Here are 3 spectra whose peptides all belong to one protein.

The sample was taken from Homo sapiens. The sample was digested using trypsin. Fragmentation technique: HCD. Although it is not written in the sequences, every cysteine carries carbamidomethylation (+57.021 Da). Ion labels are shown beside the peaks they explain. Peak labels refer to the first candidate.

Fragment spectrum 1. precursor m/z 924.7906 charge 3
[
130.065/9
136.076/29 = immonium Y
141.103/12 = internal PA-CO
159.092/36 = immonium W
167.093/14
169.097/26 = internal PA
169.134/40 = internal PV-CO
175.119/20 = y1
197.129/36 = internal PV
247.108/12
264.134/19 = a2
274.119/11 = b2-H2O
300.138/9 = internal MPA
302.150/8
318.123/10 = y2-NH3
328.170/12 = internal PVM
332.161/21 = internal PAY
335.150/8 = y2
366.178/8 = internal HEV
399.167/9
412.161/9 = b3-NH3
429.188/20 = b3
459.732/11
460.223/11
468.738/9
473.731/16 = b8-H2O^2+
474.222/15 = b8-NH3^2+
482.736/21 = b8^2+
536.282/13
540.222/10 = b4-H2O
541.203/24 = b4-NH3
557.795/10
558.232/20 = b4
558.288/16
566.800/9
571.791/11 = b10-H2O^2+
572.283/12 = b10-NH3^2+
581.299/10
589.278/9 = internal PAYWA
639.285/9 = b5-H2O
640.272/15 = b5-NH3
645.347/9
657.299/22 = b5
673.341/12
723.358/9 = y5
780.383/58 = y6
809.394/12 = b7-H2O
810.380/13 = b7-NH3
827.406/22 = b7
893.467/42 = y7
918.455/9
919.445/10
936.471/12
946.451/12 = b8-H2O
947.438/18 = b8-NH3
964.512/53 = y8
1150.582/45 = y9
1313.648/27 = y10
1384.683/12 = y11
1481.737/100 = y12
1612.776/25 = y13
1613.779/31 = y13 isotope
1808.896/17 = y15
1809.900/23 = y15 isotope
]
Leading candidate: QYHEVIGHPVMPAYWALGFQLCR [0.99]

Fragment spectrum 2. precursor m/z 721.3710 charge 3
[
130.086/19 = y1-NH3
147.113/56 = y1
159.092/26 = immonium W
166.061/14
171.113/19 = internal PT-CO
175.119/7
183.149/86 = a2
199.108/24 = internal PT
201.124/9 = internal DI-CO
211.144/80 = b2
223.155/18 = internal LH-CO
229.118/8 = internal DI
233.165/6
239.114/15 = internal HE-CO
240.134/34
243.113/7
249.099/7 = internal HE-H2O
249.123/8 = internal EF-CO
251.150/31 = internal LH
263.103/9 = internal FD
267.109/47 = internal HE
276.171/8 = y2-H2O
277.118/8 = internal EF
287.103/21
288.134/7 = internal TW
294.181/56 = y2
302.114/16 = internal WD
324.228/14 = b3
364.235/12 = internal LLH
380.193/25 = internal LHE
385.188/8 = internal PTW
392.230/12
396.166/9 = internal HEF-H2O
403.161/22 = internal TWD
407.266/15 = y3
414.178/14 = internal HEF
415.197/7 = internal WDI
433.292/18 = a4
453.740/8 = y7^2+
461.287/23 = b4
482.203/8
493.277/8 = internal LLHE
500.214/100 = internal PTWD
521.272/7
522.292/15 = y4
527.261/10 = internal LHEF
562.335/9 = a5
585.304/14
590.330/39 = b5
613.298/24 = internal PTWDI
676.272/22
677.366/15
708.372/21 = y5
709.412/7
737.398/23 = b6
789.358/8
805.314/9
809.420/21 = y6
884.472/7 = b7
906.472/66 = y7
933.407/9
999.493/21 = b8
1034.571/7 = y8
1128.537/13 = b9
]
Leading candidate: PLLHEFFDEKPTWDIFK [0.99]

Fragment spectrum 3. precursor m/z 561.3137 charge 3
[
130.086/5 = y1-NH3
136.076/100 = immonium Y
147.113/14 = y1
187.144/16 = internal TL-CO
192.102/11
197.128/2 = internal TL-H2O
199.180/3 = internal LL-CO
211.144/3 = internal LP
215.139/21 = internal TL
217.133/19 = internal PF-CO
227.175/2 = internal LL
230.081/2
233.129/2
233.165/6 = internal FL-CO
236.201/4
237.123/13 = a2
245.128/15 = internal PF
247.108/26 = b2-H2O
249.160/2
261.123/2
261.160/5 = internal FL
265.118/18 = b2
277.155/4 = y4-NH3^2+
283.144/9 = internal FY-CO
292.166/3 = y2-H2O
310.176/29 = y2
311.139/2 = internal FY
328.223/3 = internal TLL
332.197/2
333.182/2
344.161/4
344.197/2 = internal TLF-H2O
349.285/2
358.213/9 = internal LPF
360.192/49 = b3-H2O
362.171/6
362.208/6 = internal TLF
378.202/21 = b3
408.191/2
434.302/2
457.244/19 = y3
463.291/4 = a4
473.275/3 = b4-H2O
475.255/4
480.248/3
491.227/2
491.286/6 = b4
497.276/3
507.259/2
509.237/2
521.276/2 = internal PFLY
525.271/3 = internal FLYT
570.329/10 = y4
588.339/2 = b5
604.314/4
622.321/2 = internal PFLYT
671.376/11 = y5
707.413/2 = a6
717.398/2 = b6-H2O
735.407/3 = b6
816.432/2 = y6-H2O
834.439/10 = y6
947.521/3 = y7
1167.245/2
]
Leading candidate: YTLLPFLYTLFYK [0.99]

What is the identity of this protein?
Sucrase-isomaltase, intestinal (SI, P14410).